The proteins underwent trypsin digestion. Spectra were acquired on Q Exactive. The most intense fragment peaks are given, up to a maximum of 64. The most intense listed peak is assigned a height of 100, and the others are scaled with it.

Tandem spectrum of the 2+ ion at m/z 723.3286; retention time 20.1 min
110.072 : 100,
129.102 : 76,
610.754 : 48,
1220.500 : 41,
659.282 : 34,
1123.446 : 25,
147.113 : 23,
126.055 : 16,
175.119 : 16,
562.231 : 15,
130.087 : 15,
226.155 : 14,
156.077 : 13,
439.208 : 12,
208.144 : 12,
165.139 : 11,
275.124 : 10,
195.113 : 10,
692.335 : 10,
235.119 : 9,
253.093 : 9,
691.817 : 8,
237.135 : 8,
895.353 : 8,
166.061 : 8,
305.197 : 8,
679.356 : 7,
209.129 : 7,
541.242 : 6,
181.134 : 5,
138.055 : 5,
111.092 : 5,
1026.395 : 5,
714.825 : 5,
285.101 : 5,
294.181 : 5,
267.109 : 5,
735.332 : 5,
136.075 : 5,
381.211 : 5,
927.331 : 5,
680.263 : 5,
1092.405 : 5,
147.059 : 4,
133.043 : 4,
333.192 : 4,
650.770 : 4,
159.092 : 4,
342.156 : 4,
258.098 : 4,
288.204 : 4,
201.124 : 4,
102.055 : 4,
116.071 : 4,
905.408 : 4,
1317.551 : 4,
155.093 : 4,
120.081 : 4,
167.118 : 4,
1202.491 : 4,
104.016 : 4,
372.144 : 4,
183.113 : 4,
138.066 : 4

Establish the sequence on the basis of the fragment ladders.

The precursor m/z of 723.3286 at charge 2+ translates to a neutral mass of 1444.643 Da.

Take water plus a proton (19.018) as the start and read the y series from the C-terminus:
y1 147.113: +128.095 = K
y2 294.181: +147.068 = F
y3 381.211: +87.030 = S
y4 541.242: +160.031 = C(+57.02)
y ion 895.353: +354.111 = an unresolved gap
y ion 1026.395: +131.042 = M
y ion 1123.446: +97.051 = P
y ion 1220.500: +97.054 = P
y ion 1317.551: +97.051 = P
Step from the final y ion to the whole peptide (MH+): 128.10 = K

b ions read from the N-terminal end; the starting point is a proton (1.007):
b2 226.155: +225.148 = perhaps K + P (order unknown)
b ion 905.408: +679.253 = an unresolved gap

Putting the steps together: KPPPM[gap 354.111]C[Carbamidomethyl]SFK. This is not a full sequence.

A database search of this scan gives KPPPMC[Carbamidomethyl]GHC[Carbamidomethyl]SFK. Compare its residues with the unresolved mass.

C[Carbamidomethyl]GH weighs 354.111, for the gap of 354.111.
Its calculated mass is 1444.641 Da, and the precursor gives 1444.643.

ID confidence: very strong
Peak identities:
110.07  immonium H
120.08  immonium F
129.10  y1-H2O
130.09  y1-NH3
133.04  immonium C(cam)
147.11  y1
167.12  int. PP-CO
195.11  int. PP
208.14  b2-H2O
209.13  b2-NH3
226.16  b2
294.18  y2
305.20  b3-H2O
381.21  y3
541.24  y4
562.23  y9^2
610.75  y10^2
650.77  y11-NH3^2
659.28  y11^2
680.26  int. PPMC[Carbamidomethyl]GH
895.35  y7
905.41  b8
1026.40  y8
1123.45  y9
1202.49  y10-H2O
1220.50  y10
1317.55  y11